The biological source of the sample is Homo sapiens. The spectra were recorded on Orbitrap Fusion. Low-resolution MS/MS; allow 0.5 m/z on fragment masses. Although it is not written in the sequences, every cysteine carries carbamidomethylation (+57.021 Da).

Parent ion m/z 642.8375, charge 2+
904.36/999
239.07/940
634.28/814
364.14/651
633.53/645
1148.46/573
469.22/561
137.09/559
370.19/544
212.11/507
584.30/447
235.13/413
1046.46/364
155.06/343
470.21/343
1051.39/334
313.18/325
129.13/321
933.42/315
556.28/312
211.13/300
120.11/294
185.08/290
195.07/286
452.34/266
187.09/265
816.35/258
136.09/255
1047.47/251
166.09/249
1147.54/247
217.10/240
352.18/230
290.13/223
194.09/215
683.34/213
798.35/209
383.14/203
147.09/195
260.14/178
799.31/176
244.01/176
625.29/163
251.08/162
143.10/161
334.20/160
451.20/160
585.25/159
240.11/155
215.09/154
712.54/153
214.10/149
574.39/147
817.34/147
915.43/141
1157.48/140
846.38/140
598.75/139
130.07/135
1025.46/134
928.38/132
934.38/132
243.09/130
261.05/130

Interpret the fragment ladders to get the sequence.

Precursor m/z = 642.8375, charge = 2+, neutral mass = 1283.660 Da.

y ladder (C-terminus first), start = water + proton (19.018):
y(n) 155.06: +136.04 = an open gap
y(n) 212.11: +57.05 = G
y(n) 313.18: +101.07 = T
y(n) 370.19: +57.01 = G
y(n) 469.22: +99.03 = V
y(n) 584.30: +115.08 = D
y(n) 846.38: +262.08 = perhaps D + F, or D + M(+15.99), or M + M, or V + Y (order unknown)
y(n) 933.42: +87.04 = S
y(n) 1046.46: +113.04 = L/I
y(n) 1147.54: +101.08 = T
Difference between MH+ and the last y ion: 137.13 = H

Stepping through the b ions from the N-terminus, beginning from a proton (1.007):
b2 239.07: +238.06 = perhaps H + T (order unknown)
b3 352.18: +113.11 = L/I
b(n) 816.35: +464.17 = an open gap
b(n) 915.43: +99.08 = V

Reading, N- to C-terminus: HTLS[262.08 Da]DVGTG[136.04 Da] (unresolved stretches are given as masses). Mass does not tell L from I, so L stands for either.

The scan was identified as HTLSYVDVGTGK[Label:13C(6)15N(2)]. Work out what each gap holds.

YV accounts for the 262.08 gap (calc. 262.132).
K[Label:13C(6)15N(2)] accounts for the 136.04 gap (calc. 136.109).
Whole peptide: calculated 1283.660 Da, measured 1283.660.

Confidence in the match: secure, 99%
Peak annotations: y1 at 155.06, y2 at 212.11, y3 at 313.18, y4 at 370.19, y5 at 469.22, y6 at 584.30, y8 at 846.38, y9 at 933.42, y10 at 1046.46, y11 at 1147.54, b2 at 239.07, b3 at 352.18, b7 at 816.35, b8 at 915.43, y1-H2O at 137.09, y2-H2O at 194.09, y2-NH3 at 195.07, y5-H2O at 451.20, b3-H2O at 334.20, b7-H2O at 798.35, a2 at 211.13, y11++ or a5 at 574.39, y7 or b6-H2O at 683.34, parent-H2O++ at 634.28, imm. Y at 136.09, y6 iso1 at 585.25, b7 iso1 at 817.34, y9 iso1 at 934.38, y10 iso1 at 1047.47